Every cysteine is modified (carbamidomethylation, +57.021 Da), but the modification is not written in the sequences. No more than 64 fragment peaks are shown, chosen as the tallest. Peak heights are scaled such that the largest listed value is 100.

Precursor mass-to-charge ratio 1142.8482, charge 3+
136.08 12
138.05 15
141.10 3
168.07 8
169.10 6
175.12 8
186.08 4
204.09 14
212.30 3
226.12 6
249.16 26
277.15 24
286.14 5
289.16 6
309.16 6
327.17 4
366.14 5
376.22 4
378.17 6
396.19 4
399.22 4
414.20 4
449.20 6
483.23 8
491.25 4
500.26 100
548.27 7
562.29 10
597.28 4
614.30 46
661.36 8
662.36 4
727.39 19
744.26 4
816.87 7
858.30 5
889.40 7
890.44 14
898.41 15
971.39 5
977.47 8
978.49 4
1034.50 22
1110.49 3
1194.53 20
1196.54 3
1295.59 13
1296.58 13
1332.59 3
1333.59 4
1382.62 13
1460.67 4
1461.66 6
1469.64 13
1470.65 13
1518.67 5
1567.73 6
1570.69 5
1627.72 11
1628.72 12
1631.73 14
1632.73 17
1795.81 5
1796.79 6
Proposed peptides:
- IYVDAVINHMCGSGNPAGTSSTCGSYLNPNNR, probability 65%
- IYVDAVINHM[Oxidation]CGAGNPAGTSSTCGSYLNPNNR, probability 25%
Observed mass: 3425.523 Da
Marked peaks under the best match:
* 136.08 = immonium Y
* 141.10 = PA-CO internal
* 169.10 = PA internal
* 175.12 = y1+
* 226.12 = PAG internal
* 249.16 = a2+
* 277.15 = b2+
* 286.14 = VDA internal
* 289.16 = y2+
* 327.17 = PAGT internal
* 376.22 = b3+
* 378.17 = YVD internal
* 399.22 = DAVI internal
* 414.20 = PAGTS internal
* 449.20 = YVDA internal
* 483.23 = y4-NH3+
* 491.25 = b4+
* 500.26 = y4+
* 562.29 = b5+
* 597.28 = y5-NH3+
* 614.30 = y5+
* 661.36 = b6+
* 727.39 = y6+
* 889.40 = y17-H2O++
* 890.44 = y7+
* 898.41 = y17++
* 977.47 = y8+
* 1034.50 = y9+
* 1194.53 = y10+
* 1295.59 = y11+
* 1382.62 = y12+
* 1460.67 = b13+
* 1469.64 = y13+
* 1470.65 = y13+ iso1
* 1570.69 = y14+
* 1627.72 = y15+
* 1628.72 = y15+ iso1
* 1631.73 = b15+
* 1632.73 = b15+ iso1
* 1795.81 = y17+

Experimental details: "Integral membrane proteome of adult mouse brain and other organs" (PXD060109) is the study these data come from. Source organism: Mus musculus. The sample: genotype: wild type; material: spleen; extract: integral membrane fraction (carbonate-extracted); time: adult. Enzymatic digestion was performed using trypsin.